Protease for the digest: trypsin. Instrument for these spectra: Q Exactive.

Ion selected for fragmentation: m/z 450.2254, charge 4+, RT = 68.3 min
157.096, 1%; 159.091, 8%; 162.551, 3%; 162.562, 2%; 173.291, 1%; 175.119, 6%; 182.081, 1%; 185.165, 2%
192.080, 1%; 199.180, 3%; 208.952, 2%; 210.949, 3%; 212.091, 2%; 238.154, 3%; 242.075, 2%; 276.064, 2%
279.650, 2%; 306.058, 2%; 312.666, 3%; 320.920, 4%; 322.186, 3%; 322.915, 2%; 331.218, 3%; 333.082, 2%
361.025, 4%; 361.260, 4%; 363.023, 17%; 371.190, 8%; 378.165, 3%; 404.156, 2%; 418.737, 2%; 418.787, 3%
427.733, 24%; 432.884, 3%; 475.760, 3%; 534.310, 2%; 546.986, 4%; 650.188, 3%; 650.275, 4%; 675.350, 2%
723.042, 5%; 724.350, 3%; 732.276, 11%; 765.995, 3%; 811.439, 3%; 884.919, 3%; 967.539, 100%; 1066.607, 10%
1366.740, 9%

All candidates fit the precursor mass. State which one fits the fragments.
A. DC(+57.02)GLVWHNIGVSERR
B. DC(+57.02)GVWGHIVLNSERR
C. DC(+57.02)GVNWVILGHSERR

Answer: C
How many b and y ions match? 4 for A, 5 for B and 10 for C.

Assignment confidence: near certain
Interpreted peaks:
y1: 175.119
y2: 331.218
y6++: 371.190
y7++: 427.733
y8: 967.539
y9: 1066.607
y11: 1366.740
b2: 276.064
b3: 333.082
b6: 732.276
y6-NH3: 724.350
y8-NH3++: 475.760
y11-NH3++: 675.350
internal GV: 157.096
imm. W: 159.091